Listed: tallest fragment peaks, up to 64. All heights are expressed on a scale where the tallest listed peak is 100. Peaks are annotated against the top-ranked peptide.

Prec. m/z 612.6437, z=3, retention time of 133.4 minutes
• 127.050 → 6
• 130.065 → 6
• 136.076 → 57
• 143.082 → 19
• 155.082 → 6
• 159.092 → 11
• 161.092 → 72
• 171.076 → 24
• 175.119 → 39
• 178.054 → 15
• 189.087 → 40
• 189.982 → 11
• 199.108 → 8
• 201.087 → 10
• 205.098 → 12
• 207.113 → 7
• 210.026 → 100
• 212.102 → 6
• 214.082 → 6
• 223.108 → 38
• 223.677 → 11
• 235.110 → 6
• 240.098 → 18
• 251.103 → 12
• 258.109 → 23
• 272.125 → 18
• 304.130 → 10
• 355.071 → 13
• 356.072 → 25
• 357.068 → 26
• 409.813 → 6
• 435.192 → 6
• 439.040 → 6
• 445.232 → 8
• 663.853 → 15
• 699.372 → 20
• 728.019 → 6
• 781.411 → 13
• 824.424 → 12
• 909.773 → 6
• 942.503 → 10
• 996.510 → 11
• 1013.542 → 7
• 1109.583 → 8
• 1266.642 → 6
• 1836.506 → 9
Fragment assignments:
| m/z | ion |
|---|---|
| 175.119 | y1 |
| 942.503 | y7 |
| 1013.542 | y8 |
| 663.853 | y11^2 |
| 699.372 | y12^2 |
| 824.424 | y14^2 |
| 189.087 | b2 |
| 445.232 | y3-NH3 |
| 996.510 | y8-NH3 |
| 1109.583 | y9-NH3 |
| 171.076 | b2-H2O |
| 258.109 | b3-H2O |
| 161.092 | a2 |
| 201.087 | int. AE |
| 207.113 | int. YA-CO |
| 223.108 | int. SY-CO |
| 235.110 | int. YA |
| 251.103 | int. SY |
| 272.125 | int. AEA |
| 136.076 | imm(Y) |
Ranked matches:
1) TSSYAEALAVFYAMRR | 90%
Monoisotopic mass: 1834.9036 Da; Share of listed intensity explained: 54%; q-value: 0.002; Protein match: Uncharacterized protein (LtaPh_2822600, A0A640KM97); Location: 209-224; Protein's organism: Leishmania tarentolae

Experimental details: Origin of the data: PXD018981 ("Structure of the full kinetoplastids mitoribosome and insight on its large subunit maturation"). The study covers Leishmania tarentolae and Trypanosoma cruzi cruzi. The protease used was trypsin. MS instrument: Q Exactive.